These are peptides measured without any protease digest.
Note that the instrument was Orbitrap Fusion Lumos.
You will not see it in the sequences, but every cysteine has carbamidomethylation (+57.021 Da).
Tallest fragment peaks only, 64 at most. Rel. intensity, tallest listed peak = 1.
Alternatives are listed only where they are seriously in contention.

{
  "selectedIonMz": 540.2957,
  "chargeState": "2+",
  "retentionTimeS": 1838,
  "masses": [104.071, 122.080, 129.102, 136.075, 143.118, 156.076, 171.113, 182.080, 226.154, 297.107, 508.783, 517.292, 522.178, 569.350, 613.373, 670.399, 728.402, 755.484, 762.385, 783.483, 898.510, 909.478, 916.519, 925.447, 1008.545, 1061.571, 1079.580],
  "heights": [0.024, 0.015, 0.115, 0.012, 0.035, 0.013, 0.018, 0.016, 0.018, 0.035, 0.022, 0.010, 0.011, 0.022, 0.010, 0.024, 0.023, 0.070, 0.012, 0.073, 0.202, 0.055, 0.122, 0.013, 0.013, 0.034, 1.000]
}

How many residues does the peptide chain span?
Number of residues: 9.

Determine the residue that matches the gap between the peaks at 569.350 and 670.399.
The residue mass of threonine (T) is 101.048, which matches the gap of 101.049.

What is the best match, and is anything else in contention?
AVNRKTIDY (confidence 0.99)

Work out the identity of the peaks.
imm Y 136.075
a2 143.118
b2 171.113
y1 182.080
y2 297.107
b5 569.350
b6 670.399
a7 755.484
b7 783.483
b8 898.510
y7 909.478
y8 1008.545
precursor 1079.580

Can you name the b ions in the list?
b2, b5, b6, b7 and b8.

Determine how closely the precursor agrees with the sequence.
Calculated m/z 540.2958 implies an error of -0.2 ppm.

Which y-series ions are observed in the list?
y1, y2, y7 and y8.

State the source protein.
pre-mRNA 3' end processing protein WDR33 (WDR33, Q9C0J8), residues 51 to 59.